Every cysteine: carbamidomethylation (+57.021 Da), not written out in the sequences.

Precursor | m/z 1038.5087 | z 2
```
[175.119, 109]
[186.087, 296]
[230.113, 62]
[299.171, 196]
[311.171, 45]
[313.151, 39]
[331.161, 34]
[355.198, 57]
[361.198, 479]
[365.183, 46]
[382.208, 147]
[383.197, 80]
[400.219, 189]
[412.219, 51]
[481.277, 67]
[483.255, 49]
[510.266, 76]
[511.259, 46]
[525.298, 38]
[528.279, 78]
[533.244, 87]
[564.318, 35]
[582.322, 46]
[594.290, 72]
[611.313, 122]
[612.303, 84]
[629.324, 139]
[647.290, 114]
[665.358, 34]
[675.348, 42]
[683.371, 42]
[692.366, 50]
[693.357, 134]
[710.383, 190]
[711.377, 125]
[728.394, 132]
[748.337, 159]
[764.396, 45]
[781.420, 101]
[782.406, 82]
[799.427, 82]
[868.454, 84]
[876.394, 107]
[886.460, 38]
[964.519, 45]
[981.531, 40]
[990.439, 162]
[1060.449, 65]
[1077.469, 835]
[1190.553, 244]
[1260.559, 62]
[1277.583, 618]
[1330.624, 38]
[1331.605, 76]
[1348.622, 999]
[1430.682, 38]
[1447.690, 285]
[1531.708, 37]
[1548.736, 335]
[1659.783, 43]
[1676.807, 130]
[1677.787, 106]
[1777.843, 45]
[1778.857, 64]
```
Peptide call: ANLTQTVASISNQTNGDWR
Probability: 99%
Could also be: none
Modifications: none
Precursor error: -0.2 ppm
Explained intensity: 85%
Cleavages seen: 16 of 18
Measured neutral mass: 2075.003 Da
Fragment annotation: 175.119: y1; 186.087: b2; 230.113: TQ internal; 299.171: b3; 313.151: TQT-18 internal; 331.161: TQT internal; 361.198: y2; 382.208: b4-18; 400.219: b4; 510.266: b5-18; 528.279: b5; 533.244: y4; 611.313: b6-18; 612.303: b6-17; 629.324: b6; 647.290: y5; 710.383: b7-18; 728.394: b7; 748.337: y6; 781.420: b8-18; 782.406: b8-17; 799.427: b8; 868.454: b9-18; 876.394: y7; 886.460: b9; 981.531: b10-18; 990.439: y8; 1060.449: y9-17; 1077.469: y9; 1190.553: y10; 1260.559: y11-17; 1277.583: y11; 1331.605: y12-17; 1348.622: y12; 1447.690: y13; 1531.708: y14-17; 1548.736: y14; 1659.783: y15-17; 1676.807: y15; 1777.843: y16; 1778.857: y16 iso1

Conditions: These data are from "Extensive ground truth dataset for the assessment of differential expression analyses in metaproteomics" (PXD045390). The proteins had been digested by trypsin. The measurements used Orbitrap Exploris 480 as the mass spectrometer and HCD for fragmentation.